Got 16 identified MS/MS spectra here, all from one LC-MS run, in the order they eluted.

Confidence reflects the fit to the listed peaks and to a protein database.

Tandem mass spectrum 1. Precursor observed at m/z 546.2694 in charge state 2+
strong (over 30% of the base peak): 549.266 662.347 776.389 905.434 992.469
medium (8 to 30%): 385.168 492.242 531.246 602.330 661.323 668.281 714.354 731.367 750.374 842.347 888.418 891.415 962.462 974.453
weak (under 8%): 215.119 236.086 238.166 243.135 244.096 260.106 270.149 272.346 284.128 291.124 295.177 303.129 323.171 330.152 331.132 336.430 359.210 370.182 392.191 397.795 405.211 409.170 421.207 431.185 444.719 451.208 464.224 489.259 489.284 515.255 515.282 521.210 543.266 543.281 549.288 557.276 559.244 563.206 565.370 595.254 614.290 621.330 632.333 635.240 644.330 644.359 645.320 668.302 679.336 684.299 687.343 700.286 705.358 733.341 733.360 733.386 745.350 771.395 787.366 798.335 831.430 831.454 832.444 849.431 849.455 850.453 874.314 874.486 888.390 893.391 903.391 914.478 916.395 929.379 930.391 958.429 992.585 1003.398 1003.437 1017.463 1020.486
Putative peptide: VSENLGSETR
Conf.: almost certain
Share of listed intensity explained: 49% | Backbone bonds with an ion: 7 of 9 | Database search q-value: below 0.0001
Marked peaks:
549.27	y5
992.47	y9
776.39	y7
662.35	y6
905.43	y8
974.45	y9-H2O
531.25	y5-H2O
888.42	y8-NH3
492.24	y4
687.34	b7
515.28	a5
405.21	y3
644.33	y6-H2O
543.28	b5
244.10	int. EN
323.17	y6-NH3²⁺
645.32	y6-NH3

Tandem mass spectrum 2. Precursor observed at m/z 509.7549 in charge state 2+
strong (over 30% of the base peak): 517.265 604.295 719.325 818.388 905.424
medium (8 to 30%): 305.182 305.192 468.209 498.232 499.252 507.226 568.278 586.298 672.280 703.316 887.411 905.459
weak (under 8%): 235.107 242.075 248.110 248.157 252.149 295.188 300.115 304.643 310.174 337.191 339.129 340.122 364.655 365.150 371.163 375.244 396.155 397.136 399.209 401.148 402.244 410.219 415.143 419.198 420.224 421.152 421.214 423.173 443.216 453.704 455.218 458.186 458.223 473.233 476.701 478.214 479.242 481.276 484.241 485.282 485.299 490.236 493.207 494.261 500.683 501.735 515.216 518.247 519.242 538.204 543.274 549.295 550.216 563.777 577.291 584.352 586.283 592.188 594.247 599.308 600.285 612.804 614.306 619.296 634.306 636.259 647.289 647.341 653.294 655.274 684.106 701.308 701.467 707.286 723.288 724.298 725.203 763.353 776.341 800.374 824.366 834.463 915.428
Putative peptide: ISVDSPDGTK
Conf.: almost certain
Share of listed intensity explained: 52% | Backbone bonds with an ion: 8 of 9 | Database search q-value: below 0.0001
Marked peaks:
905.42	y9
604.30	y6
818.39	y8
719.33	y7
517.27	y5
887.41	y9-H2O
499.25	y5-H2O
305.18	y3
248.16	y2
484.24	b5-H2O
599.31	b6
701.31	y7-H2O
586.28	y6-H2O
800.37	y8-H2O

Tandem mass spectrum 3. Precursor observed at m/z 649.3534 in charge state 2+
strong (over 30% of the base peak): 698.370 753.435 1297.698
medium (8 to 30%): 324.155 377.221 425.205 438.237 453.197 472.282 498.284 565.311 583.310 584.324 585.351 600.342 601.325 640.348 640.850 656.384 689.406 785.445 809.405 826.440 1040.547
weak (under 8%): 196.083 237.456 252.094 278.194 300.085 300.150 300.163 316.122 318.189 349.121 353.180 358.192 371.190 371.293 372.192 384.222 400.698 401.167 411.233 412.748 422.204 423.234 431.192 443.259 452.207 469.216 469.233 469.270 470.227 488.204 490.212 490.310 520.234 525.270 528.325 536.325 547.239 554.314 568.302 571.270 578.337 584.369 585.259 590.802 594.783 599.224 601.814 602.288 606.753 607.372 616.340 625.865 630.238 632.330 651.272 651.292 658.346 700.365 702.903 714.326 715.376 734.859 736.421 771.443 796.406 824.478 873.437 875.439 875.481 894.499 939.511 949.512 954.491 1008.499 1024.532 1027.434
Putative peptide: KETIQPPEEVK
Conf.: almost certain
Share of listed intensity explained: 13% | Backbone bonds with an ion: 3 of 10 | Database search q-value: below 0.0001
Marked peaks:
601.33	y5
600.34	b5
640.85	p-NH3²⁺
826.44	y7
472.28	b4
583.31	b5-NH3
640.35	p-H2O²⁺
809.41	y7-NH3

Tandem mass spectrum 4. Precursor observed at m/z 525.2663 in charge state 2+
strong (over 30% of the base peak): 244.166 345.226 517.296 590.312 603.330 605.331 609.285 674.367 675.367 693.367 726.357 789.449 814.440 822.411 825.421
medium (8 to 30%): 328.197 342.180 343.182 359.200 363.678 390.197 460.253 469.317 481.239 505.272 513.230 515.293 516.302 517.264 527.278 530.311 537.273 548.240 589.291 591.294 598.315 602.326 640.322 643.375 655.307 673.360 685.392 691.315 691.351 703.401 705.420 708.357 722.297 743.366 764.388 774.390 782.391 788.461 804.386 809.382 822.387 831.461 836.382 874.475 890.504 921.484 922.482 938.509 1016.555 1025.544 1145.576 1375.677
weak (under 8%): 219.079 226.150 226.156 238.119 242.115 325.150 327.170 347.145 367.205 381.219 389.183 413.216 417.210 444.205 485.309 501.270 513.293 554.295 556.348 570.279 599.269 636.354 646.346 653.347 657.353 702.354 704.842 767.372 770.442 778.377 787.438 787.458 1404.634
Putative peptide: AM[Oxidation]QLSIENK
Conf.: highly likely
Share of listed intensity explained: 9% | Backbone bonds with an ion: 4 of 8 | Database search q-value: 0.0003
Marked peaks:
590.31	y5
814.44	y7-NH3
703.40	y6
481.24	y8-NH3²⁺
831.46	y7
390.20	y3
685.39	y6-H2O
347.15	b3
219.08	b2

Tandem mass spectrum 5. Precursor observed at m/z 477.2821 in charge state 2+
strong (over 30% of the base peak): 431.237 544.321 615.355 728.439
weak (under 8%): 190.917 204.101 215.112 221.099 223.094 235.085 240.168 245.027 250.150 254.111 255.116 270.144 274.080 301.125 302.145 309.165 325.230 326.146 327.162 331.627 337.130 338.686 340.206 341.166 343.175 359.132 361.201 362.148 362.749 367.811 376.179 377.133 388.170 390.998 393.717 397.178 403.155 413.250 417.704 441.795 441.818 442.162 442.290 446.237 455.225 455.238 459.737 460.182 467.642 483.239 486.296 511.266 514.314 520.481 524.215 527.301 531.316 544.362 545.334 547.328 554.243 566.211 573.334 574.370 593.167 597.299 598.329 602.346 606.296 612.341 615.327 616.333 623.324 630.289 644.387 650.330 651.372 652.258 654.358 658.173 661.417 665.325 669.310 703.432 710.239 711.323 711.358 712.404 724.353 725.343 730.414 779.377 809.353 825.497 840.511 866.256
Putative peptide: AGPIAIAQGR
Conf.: almost certain
Share of listed intensity explained: 50% | Backbone bonds with an ion: 5 of 9 | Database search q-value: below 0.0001
Marked peaks:
615.36	y6
544.32	y5
728.44	y7
431.24	y4
598.33	y6-NH3
825.50	y8
215.11	y2-NH3
343.18	y3-NH3
413.25	y8²⁺
527.30	y5-NH3

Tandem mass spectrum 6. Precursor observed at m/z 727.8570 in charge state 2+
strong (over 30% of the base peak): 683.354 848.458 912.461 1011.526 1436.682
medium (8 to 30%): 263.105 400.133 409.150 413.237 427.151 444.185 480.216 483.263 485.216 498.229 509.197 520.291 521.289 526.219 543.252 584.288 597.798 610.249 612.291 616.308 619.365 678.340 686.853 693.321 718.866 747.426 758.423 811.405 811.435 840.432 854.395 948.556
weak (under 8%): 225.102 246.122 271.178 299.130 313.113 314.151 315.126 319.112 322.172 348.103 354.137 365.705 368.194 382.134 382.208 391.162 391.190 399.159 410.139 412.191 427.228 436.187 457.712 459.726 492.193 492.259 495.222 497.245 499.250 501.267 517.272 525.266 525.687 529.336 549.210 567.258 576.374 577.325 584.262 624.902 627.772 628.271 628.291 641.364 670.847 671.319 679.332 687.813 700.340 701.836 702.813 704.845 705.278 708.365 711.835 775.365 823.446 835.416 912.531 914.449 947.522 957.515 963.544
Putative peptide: QNSNVTQVVM[Oxidation]YR
Conf.: almost certain
Share of listed intensity explained: 34% | Backbone bonds with an ion: 6 of 11 | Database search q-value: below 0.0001
Marked peaks:
912.46	y7
848.46	y7-CH4SO
683.35	y5
1011.53	y8
584.29	y4
526.22	b5-NH3
811.41	y6
444.19	b4
485.22	y3
520.29	y4-CH4SO
427.15	b4-NH3
597.80	y10-H2O²⁺
854.40	b8-NH3
543.25	b5
225.10	b2-H2O
313.11	b3-NH3
567.26	y4-NH3

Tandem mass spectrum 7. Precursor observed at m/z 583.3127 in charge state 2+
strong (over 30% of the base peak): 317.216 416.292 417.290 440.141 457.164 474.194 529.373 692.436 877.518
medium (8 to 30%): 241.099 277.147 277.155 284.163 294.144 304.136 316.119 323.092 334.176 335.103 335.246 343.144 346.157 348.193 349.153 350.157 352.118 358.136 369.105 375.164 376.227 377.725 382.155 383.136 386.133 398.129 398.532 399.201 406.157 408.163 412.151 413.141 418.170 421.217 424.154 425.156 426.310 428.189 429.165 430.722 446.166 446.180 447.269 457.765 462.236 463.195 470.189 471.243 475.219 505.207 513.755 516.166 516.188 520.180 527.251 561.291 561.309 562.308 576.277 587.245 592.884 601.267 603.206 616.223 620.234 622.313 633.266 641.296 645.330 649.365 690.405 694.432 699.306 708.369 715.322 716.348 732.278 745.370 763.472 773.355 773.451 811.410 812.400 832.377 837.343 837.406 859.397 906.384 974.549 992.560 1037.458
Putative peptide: SSNNAYIVLGK
Conf.: almost certain
Share of listed intensity explained: 37% | Backbone bonds with an ion: 6 of 10 | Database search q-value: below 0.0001
Marked peaks:
529.37	y5
692.44	y6
317.22	y3
416.29	y4
474.19	b5
877.52	y8
457.16	b5-NH3
463.20	int. NNAY
376.23	int. YIV
763.47	y7
386.13	b4-NH3
462.24	int. NAYI
349.15	int. NAY
348.19	int. AYI
620.23	b6-NH3
832.38	b8-NH3

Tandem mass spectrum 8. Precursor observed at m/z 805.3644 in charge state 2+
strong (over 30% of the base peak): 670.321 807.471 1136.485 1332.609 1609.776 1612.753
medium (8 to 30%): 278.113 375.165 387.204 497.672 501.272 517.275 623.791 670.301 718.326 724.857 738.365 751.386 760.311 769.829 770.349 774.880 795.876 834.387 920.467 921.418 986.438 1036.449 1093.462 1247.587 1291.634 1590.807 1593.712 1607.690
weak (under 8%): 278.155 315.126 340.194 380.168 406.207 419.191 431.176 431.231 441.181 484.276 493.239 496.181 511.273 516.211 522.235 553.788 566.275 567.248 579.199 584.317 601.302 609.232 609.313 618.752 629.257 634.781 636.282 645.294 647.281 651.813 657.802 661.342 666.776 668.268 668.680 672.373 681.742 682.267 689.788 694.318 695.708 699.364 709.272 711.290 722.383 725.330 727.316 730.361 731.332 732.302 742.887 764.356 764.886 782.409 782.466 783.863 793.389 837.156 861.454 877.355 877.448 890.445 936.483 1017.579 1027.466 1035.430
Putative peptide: YNPVTDSYSYSSAR
Conf.: highly likely
Share of listed intensity explained: 20% | Backbone bonds with an ion: 5 of 13 | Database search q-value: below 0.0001
Marked peaks:
1332.61	y12
1136.49	y10
670.32	y6
278.11	b2
375.17	b3
760.31	b7-NH3
1035.43	y9
657.80	y12-H2O²⁺

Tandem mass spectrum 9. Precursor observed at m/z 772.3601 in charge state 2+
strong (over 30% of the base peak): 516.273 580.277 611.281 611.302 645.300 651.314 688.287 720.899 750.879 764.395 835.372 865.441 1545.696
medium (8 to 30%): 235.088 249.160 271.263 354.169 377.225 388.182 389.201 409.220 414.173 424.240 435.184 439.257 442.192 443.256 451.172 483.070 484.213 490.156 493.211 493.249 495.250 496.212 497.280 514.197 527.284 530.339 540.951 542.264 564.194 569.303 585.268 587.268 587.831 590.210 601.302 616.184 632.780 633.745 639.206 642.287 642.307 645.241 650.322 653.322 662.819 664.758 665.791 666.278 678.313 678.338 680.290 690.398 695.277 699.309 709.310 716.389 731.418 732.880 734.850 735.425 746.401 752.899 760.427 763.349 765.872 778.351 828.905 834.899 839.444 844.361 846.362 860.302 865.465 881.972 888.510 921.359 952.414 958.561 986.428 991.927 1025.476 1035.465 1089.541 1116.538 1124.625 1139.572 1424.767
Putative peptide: GYALNC[Carbamidomethyl]TIASQAM[Oxidation]K
Conf.: highly likely
Share of listed intensity explained: 13% | Backbone bonds with an ion: 6 of 13 | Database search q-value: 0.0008
Marked peaks:
865.44	y8
764.40	y7
651.31	y6
580.28	y5
734.85	y13-H2O²⁺
1025.48	y9
653.32	y12-H2O²⁺
493.25	y4

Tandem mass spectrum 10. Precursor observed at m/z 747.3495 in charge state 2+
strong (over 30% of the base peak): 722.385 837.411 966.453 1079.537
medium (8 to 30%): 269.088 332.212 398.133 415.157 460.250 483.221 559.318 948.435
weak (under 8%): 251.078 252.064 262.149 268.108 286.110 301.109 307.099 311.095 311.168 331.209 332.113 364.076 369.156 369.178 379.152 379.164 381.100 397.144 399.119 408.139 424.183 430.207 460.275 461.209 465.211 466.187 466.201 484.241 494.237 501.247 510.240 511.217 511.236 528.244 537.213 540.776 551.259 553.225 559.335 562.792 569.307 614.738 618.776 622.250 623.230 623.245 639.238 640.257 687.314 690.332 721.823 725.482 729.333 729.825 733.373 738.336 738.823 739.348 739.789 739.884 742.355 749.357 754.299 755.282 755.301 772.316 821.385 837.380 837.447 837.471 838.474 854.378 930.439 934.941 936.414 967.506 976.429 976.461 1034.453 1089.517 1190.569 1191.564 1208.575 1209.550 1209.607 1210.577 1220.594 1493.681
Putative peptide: NGNEIEDYVEGVR
Conf.: almost certain
Share of listed intensity explained: 66% | Backbone bonds with an ion: 9 of 12 | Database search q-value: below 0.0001
Marked peaks:
966.45	y8
837.41	y7
1079.54	y9
722.39	y6
415.16	b4
460.25	y4
559.32	y5
398.13	b4-NH3
269.09	b3-NH3
948.44	y8-H2O
397.14	b4-H2O
511.22	b5-NH3
331.21	y3
640.26	b6-NH3
1208.58	y10
738.34	p-H2O²⁺
528.24	b5
286.11	b3
1034.45	b9
738.82	p-NH3²⁺
408.14	int. EDY
1493.68	p
755.28	b7-NH3
268.11	b3-H2O
690.33	y12²⁺
510.24	b5-H2O
754.30	b7-H2O
1191.56	y10-NH3
1190.57	y10-H2O
772.32	b7

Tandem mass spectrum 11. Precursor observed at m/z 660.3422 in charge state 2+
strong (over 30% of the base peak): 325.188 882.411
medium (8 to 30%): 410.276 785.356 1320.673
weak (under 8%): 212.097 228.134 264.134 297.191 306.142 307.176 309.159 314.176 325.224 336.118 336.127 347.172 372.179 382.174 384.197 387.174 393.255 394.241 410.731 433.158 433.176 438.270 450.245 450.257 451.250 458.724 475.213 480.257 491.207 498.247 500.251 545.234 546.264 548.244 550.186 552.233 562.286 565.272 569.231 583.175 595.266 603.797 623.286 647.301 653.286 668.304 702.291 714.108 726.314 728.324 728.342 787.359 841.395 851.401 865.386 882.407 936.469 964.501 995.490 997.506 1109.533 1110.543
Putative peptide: LPNIPGYDFAGR
Conf.: almost certain
Share of listed intensity explained: 69% | Backbone bonds with an ion: 8 of 11 | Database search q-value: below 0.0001
Marked peaks:
882.41	y8
325.19	b3
410.28	a4
785.36	y7
865.39	y8-NH3
438.27	b4
565.27	y5
603.80	y11²⁺
450.25	y4
1110.54	y10 13C
995.49	y9
297.19	a3
1109.53	y10
728.34	y6
548.24	y5-NH3
336.12	int. GYD
546.26	y10-H2O²⁺
307.18	b3-H2O
498.25	y9²⁺
228.13	int. NI

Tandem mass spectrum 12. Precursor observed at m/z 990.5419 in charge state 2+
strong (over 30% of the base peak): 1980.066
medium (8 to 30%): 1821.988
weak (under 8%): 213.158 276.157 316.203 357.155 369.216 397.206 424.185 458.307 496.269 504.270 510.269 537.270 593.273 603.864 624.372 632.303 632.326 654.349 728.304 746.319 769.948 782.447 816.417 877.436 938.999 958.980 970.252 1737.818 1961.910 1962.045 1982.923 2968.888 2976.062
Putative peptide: SAPGELVKPQEVIQELDK
Conf.: highly likely
Share of listed intensity explained: 75% | Backbone bonds with an ion: 6 of 17 | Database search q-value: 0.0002
Marked peaks:
1980.07	p
1821.99	y16
782.45	b8
504.27	y4
654.35	b7
769.95	y13²⁺
424.19	b5-H2O
537.27	b6-H2O
632.33	y5

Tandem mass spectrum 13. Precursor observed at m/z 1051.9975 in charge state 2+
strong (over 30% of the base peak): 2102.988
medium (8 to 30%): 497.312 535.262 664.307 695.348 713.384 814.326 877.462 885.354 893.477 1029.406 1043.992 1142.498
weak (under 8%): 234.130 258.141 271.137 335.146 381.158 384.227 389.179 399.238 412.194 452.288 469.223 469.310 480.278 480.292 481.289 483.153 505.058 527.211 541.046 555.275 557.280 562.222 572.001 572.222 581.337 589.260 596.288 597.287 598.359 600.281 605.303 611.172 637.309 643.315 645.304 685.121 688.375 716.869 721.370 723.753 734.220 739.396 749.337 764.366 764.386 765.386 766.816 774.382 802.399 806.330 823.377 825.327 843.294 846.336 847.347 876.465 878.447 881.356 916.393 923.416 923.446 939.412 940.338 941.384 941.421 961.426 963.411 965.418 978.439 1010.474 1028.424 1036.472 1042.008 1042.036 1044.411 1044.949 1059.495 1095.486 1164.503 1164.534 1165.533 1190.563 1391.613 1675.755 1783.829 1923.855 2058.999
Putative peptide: LLGNVTDPEEEEIESLC[Carbamidomethyl]R
Conf.: highly likely
Share of listed intensity explained: 31% | Backbone bonds with an ion: 7 of 17 | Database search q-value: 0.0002
Marked peaks:
2102.99	p
713.38	b7
497.31	b5
535.26	y4
664.31	y5
469.31	a5
598.36	b6
480.28	b5-NH3
581.34	b6-NH3
1165.53	y9 13C
335.15	y2
1164.53	y9

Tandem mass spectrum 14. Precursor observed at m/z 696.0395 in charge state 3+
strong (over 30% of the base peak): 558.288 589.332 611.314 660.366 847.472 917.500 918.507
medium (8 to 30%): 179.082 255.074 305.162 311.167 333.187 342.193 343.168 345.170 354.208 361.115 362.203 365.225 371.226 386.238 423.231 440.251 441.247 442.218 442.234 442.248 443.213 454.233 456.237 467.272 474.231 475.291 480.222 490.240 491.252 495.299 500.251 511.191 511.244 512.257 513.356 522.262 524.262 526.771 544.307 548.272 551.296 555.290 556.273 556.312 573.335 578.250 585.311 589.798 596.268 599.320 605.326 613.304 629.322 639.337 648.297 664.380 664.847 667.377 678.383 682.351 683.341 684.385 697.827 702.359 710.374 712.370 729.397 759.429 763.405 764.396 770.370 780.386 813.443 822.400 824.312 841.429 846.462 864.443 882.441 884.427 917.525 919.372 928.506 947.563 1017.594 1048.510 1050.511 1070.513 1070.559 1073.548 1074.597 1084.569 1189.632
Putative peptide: GISTVGNVAVDGVASVANLTNK
Conf.: highly likely
Share of listed intensity explained: 24% | Backbone bonds with an ion: 10 of 21 | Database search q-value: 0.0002
Marked peaks:
660.37	y6
589.33	y5
611.31	b7-H2O
917.50	y9
846.46	y8
759.43	y7
710.37	b8-H2O
362.20	y3
440.25	b5-H2O
475.29	y4
629.32	b7
729.40	y15²⁺
1070.56	b12
639.34	y20³⁺

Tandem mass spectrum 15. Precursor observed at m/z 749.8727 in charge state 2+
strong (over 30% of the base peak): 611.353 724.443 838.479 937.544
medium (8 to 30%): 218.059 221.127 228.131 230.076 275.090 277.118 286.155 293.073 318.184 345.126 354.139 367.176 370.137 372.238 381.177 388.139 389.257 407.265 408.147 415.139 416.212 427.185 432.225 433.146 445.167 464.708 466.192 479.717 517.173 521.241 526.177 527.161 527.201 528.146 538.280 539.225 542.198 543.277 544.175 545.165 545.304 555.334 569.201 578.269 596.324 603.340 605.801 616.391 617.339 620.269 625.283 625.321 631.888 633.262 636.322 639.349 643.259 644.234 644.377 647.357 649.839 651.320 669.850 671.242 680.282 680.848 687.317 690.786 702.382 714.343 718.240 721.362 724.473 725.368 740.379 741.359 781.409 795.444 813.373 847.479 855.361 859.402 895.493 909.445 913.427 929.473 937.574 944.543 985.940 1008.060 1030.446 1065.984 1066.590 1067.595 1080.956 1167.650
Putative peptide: GC[Carbamidomethyl]NTEVNIGFLFK
Conf.: almost certain
Share of listed intensity explained: 34% | Backbone bonds with an ion: 9 of 12 | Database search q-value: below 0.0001
Marked peaks:
611.35	y5
838.48	y7
937.54	y8
724.44	y6
433.15	b4
721.36	y12²⁺
741.36	p-NH3²⁺
644.23	b6-NH3
415.14	b4-H2O
1167.65	y10
1066.59	y9
1067.60	y9 13C
545.17	b5-NH3
218.06	b2
407.27	y3
432.23	int. NIGF
544.18	b5-H2O
389.26	y3-H2O
643.26	b6-H2O

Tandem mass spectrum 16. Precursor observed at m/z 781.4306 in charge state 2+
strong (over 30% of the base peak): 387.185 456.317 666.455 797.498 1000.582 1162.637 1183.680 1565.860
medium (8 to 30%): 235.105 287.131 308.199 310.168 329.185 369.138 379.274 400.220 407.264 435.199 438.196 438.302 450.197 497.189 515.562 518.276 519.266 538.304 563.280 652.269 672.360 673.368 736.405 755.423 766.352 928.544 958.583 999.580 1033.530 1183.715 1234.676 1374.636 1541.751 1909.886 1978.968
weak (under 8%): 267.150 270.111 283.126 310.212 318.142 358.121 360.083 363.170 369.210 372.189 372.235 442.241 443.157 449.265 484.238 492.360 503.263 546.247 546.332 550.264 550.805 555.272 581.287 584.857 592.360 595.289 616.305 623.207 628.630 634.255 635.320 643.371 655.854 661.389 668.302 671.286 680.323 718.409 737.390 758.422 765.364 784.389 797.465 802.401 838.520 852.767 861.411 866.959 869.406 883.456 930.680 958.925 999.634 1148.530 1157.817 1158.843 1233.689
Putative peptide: ISQAYAMMPLPVLK
Conf.: almost certain
Share of listed intensity explained: 36% | Backbone bonds with an ion: 7 of 13 | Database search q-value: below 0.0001
Marked peaks:
456.32	y4
797.50	y7
666.46	y6
1162.64	y10
928.54	y8
999.58	y9
563.28	b5
400.22	b4
450.20	int. SQAY
407.26	int. PLPV
497.19	int. YAMM
329.19	b3
308.20	int. PLP
1233.69	y11
363.17	int. QAY
765.36	b7
616.31	b6-H2O
546.25	b5-NH3
310.21	int. LPV

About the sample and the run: Sample: Schizosaccharomyces pombe 927. Enzyme: trypsin. The mass spectrometer used for acquisition was timsTOF Pro.